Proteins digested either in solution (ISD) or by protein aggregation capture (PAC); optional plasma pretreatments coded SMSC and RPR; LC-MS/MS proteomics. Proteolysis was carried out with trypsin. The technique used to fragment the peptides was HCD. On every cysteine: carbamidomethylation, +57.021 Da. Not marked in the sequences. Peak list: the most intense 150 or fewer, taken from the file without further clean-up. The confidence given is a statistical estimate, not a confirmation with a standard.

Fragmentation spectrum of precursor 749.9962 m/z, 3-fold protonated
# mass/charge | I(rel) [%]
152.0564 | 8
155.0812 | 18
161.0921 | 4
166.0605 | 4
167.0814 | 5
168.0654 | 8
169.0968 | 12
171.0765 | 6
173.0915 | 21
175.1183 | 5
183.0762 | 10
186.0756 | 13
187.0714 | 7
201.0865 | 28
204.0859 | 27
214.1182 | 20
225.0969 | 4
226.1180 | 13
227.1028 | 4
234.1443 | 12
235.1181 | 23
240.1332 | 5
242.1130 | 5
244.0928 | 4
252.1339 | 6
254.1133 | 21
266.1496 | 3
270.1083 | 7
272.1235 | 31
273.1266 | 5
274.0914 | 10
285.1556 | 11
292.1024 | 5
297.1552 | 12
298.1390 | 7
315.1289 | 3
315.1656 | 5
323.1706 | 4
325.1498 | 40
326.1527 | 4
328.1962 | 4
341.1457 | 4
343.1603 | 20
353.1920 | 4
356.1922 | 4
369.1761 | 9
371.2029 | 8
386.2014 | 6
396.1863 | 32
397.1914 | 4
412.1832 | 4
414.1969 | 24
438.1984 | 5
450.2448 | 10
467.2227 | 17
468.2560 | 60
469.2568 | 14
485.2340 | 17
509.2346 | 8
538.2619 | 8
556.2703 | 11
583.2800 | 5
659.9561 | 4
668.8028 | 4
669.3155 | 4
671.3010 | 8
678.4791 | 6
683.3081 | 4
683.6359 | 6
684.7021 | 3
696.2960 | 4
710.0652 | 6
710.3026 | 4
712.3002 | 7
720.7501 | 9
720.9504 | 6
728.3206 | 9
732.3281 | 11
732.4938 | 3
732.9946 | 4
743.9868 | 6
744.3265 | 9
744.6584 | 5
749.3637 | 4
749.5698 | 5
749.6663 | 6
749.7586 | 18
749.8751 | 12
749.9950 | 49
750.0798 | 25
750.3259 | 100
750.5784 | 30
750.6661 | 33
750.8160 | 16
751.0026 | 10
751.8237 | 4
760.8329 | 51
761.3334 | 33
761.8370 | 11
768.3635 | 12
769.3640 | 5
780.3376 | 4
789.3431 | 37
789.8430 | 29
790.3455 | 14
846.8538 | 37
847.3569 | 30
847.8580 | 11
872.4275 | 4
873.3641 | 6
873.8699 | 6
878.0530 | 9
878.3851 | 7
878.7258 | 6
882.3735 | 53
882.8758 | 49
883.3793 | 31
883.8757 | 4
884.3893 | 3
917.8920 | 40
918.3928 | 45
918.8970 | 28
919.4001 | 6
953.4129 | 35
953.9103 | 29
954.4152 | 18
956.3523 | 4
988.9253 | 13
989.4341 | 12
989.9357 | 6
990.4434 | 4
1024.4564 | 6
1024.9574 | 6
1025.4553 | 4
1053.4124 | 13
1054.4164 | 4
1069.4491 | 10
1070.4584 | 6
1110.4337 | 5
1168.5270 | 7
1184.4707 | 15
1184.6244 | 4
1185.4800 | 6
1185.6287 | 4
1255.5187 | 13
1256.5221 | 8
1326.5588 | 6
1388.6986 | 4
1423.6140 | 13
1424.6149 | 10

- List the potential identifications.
  1) EAAAAAADGPPAADGEDGQDPHSK (99%)

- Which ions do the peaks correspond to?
  234.1443 -> y2, 371.2029 -> y3, 468.2560 -> y4, 583.2800 -> y5, 768.3635 -> y7, 1069.4491 -> y10, 1184.4707 -> y11, 1255.5187 -> y12, 1326.5588 -> y13, 1423.6140 -> y14, 712.3002 -> y14²⁺, 760.8329 -> y15²⁺, 789.3431 -> y16²⁺, 846.8538 -> y17²⁺, 882.3735 -> y18²⁺, 917.8920 -> y19²⁺, 953.4129 -> y20²⁺, 988.9253 -> y21²⁺, 1024.4564 -> y22²⁺, 201.0865 -> b2, 272.1235 -> b3, 343.1603 -> b4, 414.1969 -> b5, 485.2340 -> b6, 556.2703 -> b7, 671.3010 -> b8, 728.3206 -> b9, 353.1920 -> y3-H2O, 450.2448 -> y4-H2O, 226.1180 -> y4-NH3²⁺, 780.3376 -> y16-H2O²⁺, 873.3641 -> y18-H2O²⁺, 183.0762 -> b2-H2O, 254.1133 -> b3-H2O, 325.1498 -> b4-H2O, 396.1863 -> b5-H2O, 467.2227 -> b6-H2O, 538.2619 -> b7-H2O, 710.3026 -> b9-H2O, 173.0915 -> a2, 315.1656 -> a4, 386.2014 -> a5, 743.9868 -> parent-H2O³⁺, 749.9950 -> parent³⁺, 155.0812 -> internal GP, 169.0968 -> internal PA, 187.0714 -> internal AD, 214.1182 -> internal AAA, 225.0969 -> internal HS, 235.1181 -> internal PH, 240.1332 -> internal PAA, 244.0928 -> internal QD, 252.1339 -> internal GPP, 266.1496 -> internal PPA, 270.1083 -> internal DGP, 285.1556 -> internal AAAA, 315.1289 -> internal AADG, 323.1706 -> internal GPPA, 341.1457 -> internal QDP, 412.1832 -> internal PAADG, 509.2346 -> internal PPAADG, 273.1266 -> b3 M+1, 326.1527 -> b4-H2O M+1, 397.1914 -> b5-H2O M+1, 469.2568 -> y4 M+1, 744.3265 -> parent-H2O³⁺ M+1, 744.6584 -> parent-H2O³⁺ M+2, 750.3259 -> parent³⁺ M+1, 750.6661 -> parent³⁺ M+2, 751.0026 -> parent³⁺ M+3, 761.3334 -> y15²⁺ M+1, 761.8370 -> y15²⁺ M+2, 769.3640 -> y7 M+1, 789.8430 -> y16²⁺ M+1, 790.3455 -> y16²⁺ M+2, 847.3569 -> y17²⁺ M+1, 847.8580 -> y17²⁺ M+2, 873.8699 -> y18-H2O²⁺ M+1, 882.8758 -> y18²⁺ M+1, 883.3793 -> y18²⁺ M+2, 883.8757 -> y18²⁺ M+3, 918.3928 -> y19²⁺ M+1, 918.8970 -> y19²⁺ M+2, 919.4001 -> y19²⁺ M+3, 953.9103 -> y20²⁺ M+1, 954.4152 -> y20²⁺ M+2, 989.4341 -> y21²⁺ M+1, 989.9357 -> y21²⁺ M+2, 990.4434 -> y21²⁺ M+3, 1024.9574 -> y22²⁺ M+1, 1025.4553 -> y22²⁺ M+2, 1070.4584 -> y10 M+1, 1185.4800 -> y11 M+1, 1256.5221 -> y12 M+1, 1424.6149 -> y14 M+1

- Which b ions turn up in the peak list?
  b2, b3, b4, b5, b6, b7, b8 and b9.

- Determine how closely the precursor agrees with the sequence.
  The expected m/z is 749.9965, making the error -0.4 ppm.

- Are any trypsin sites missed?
  No.

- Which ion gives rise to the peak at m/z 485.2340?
  m/z: 485.2340 | Ion: b6 | Description: the first 6 residues (EAAAAA), charge 1+